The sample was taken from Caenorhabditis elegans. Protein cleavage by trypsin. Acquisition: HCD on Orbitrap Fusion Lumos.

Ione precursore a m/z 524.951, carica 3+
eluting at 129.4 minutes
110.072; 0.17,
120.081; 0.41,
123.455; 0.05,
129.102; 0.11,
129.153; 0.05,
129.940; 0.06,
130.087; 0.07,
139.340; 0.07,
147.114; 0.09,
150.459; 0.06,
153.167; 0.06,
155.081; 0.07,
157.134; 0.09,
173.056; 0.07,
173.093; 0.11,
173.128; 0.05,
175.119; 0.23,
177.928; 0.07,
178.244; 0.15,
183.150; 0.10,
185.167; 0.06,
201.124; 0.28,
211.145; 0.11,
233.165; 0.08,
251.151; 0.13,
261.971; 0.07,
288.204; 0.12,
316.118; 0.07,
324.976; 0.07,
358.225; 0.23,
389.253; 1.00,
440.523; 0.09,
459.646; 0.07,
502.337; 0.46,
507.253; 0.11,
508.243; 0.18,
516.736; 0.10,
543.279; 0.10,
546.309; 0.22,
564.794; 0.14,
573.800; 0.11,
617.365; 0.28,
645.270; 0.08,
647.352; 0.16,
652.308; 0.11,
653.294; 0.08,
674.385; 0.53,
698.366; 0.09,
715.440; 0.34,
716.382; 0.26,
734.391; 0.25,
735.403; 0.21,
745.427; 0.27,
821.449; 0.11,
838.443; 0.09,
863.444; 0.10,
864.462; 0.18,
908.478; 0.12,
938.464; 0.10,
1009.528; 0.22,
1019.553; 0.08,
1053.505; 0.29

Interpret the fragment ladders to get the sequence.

Taking the precursor at m/z 524.951 with its charge of 3+, we get a neutral mass of 1571.831 Da.

With water plus a proton (19.018) as the starting point, the y ladder from the C-terminus reads:
y1 175.119: +156.101 = R
y2 288.204: +113.085 = L/I
y3 389.253: +101.049 = T
y4 502.337: +113.084 = L/I
y5 617.365: +115.028 = D
y6 674.385: +57.020 = G
y7 821.449: +147.064 = F
y8 908.478: +87.029 = S
y9 1009.528: +101.050 = T
Remaining mass between the last y ion and MH+: 563.31 = unidentified residues

Reading, N- to C-terminus: <gap 563.31>TSFGDLTLR (unresolved stretches are given as masses). L is written for L/I.

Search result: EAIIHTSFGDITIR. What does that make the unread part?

Gap 563.31 -> EAIIH (563.307)
The whole peptide comes to 1571.831 Da, against 1571.831 measured.

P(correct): 99%
Ions assigned: 175.12 = y1, 288.20 = y2, 389.25 = y3, 502.34 = y4, 617.37 = y5, 674.39 = y6, 821.45 = y7, 908.48 = y8, 1009.53 = y9, 573.80 = y10++, 564.79 = y10-H2O++, 546.31 = b5-H2O, 647.35 = b6-H2O, 734.39 = b7-H2O, 938.46 = b9-H2O, 1053.51 = b10-H2O, 173.09 = a2, 173.06 = GD internal, 251.15 = IH internal, 110.07 = H immonium, 120.08 = F immonium